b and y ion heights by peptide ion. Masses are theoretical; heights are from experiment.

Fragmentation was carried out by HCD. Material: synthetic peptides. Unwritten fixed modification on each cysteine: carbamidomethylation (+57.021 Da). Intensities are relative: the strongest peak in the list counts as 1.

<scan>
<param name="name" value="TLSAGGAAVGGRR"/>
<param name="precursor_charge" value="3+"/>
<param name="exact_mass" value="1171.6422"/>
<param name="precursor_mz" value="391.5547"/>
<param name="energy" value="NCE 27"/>
<mz>175.119 215.139 223.135 272.669 302.171 308.188 343.706 372.217 388.242 400.728 436.246 445.263 479.762 499.773 536.305 544.331 615.369 686.406 743.427 785.415 800.449</mz>
<rel_int>0.02 0.07 0.01 0.01 0.01 0.01 0.01 0.02 0.01 0.12 0.10 0.02 1.00 0.01 0.04 0.01 0.01 0.01 0.01 0.01 0.01</rel_int>
<assignment>"y1" "b2" "y4²⁺" "y5²⁺" "b3" "y6²⁺" "y7²⁺" "y8²⁺" "y3" "y9²⁺" "y10²⁺" "y4" "y11²⁺" "b12²⁺" "y12²⁺" "y5" "y6" "y7" "y8" "b10" "y9"</assignment>
</scan>

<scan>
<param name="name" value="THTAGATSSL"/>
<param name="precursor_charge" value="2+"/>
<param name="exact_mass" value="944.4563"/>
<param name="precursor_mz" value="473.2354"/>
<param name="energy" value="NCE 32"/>
<mz>110.071 132.102 219.134 239.114 306.166 320.656 340.162 411.199 468.220 539.257 640.305 727.337 814.369</mz>
<rel_int>0.13 1.00 0.96 0.88 0.07 0.06 0.35 0.13 0.32 0.88 0.31 0.16 0.13</rel_int>
<assignment>"Imm-H" "y1" "y2" "b2" "y3" "b7²⁺" "b3" "b4" "b5" "b6" "b7" "b8" "b9"</assignment>
</scan>

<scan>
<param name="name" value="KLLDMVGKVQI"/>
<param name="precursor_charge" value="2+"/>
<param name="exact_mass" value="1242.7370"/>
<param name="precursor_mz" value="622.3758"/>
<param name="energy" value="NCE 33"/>
<mz>132.102 242.186 260.160 355.270 359.229 470.297 487.324 492.799 544.345 556.828 601.338 643.414 700.406 757.428 774.454 885.523 889.481 984.591 1002.565 1115.649</mz>
<rel_int>0.36 0.56 0.67 0.59 0.10 0.68 0.29 0.13 0.84 0.27 0.41 0.40 0.88 0.79 1.00 0.73 0.76 0.91 1.00 0.39</rel_int>
<assignment>"y1" "b2" "y2" "b3" "y3" "b4" "y4" "b9²⁺" "y5" "b10²⁺" "b5" "y6" "b6" "b7" "y7" "b8" "y8" "b9" "y9" "y10"</assignment>
</scan>

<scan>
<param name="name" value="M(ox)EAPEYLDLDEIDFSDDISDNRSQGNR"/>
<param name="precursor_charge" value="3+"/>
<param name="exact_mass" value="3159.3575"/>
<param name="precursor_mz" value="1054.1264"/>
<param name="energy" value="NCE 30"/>
<mz>175.119 277.085 346.183 348.122 416.213 474.242 517.242 561.274 573.784 631.298 732.327 737.281 805.861 831.418 850.365 863.375 919.917 984.438 1033.477 1041.952 1098.494 1146.561 1156.007 1212.549 1261.588 1294.081 1358.602 1407.128 1442.647 1610.715</mz>
<rel_int>0.07 0.79 0.02 1.00 0.08 0.02 0.01 0.04 0.10 0.09 0.03 0.03 0.23 0.19 0.03 0.09 0.07 0.23 0.06 0.14 0.20 0.09 0.20 0.14 0.06 0.13 0.04 0.39 0.06 0.02</rel_int>
<assignment>"y1" "b2" "y3" "b3" "y7²⁺" "y4" "y9²⁺" "y5" "y10²⁺" "y11²⁺" "y13²⁺" "b6" "y14²⁺" "y7" "b7" "y15²⁺" "y16²⁺" "y17²⁺" "y9" "y18²⁺" "y19²⁺" "y10" "y20²⁺" "y21²⁺" "y11" "y22²⁺" "y23²⁺" "y24²⁺" "y25²⁺" "y14"</assignment>
</scan>

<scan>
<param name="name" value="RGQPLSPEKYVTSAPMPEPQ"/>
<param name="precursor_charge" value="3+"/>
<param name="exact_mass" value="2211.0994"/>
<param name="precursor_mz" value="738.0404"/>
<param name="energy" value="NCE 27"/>
<mz>147.076 244.129 342.188 373.172 470.225 552.325 639.357 674.334 722.383 757.902 865.453 871.948 920.475 984.996 1514.796</mz>
<rel_int>0.36 0.40 0.02 1.00 0.04 0.02 0.03 0.01 0.01 0.01 0.02 0.03 0.01 0.03 0.01</rel_int>
<assignment>"y1" "y2" "b3" "y3" "y4" "b5" "b6" "y12²⁺" "b13²⁺" "b14²⁺" "b8" "b16²⁺" "b17²⁺" "b18²⁺" "b14"</assignment>
</scan>